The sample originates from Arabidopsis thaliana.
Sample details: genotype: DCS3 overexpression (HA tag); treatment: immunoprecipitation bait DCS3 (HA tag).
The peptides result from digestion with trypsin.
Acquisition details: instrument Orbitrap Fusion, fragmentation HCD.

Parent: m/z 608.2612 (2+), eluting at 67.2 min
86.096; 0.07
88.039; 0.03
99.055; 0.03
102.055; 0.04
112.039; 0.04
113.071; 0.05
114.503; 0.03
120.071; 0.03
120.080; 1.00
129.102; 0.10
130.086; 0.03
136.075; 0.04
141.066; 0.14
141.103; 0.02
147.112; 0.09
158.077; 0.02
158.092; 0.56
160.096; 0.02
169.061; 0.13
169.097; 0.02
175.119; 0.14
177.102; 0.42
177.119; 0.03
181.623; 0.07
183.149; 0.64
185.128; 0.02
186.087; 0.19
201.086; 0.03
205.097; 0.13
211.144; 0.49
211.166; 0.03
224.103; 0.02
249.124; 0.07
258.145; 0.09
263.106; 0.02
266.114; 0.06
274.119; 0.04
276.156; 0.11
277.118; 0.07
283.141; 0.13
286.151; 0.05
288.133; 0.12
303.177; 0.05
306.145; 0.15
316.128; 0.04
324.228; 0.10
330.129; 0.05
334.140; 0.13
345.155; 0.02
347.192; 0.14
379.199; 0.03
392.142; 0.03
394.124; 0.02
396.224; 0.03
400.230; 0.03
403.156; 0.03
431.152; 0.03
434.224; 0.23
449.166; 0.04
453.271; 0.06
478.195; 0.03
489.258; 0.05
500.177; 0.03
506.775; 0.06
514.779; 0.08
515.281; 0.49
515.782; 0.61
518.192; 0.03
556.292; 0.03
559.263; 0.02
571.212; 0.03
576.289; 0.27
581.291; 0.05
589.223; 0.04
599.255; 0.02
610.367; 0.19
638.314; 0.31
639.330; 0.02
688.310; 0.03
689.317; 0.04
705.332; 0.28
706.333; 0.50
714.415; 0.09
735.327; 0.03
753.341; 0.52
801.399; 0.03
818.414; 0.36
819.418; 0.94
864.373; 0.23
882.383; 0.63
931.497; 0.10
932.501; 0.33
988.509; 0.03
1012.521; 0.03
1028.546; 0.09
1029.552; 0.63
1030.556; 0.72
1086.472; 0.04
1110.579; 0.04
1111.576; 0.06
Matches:
* (ac)-SGFEDGFSAEK	0.99
Modified residues: acetylation on the N-terminus
Calculated mass: 1214.5091 Da
Error: -1.1 ppm
Bonds covered: 9 of 10
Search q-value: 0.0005
Protein: Inosine-5'-monophosphate dehydrogenase 2 (At1g16350, Q9SA34)
Position in protein: 2-12
Protein's organism: Arabidopsis thaliana
Neutral mass: 1214.508 Da
Annotation:
m/z 147.11: y1
m/z 276.16: y2
m/z 347.19: y3
m/z 434.22: y4
m/z 581.29: y5
m/z 638.31: y6
m/z 753.34: y7
m/z 882.38: y8
m/z 1086.47: y10
m/z 334.14: b3
m/z 129.10: y1-H2O
m/z 130.09: y1-NH3
m/z 258.15: y2-H2O
m/z 735.33: y7-H2O
m/z 864.37: y8-H2O
m/z 169.06: b2-H2O
m/z 316.13: b3-H2O
m/z 102.06: a1
m/z 306.15: a3
m/z 599.26: p-H2O^2
m/z 449.17: internal-GFED
m/z 88.04: D immonium
m/z 120.08: F immonium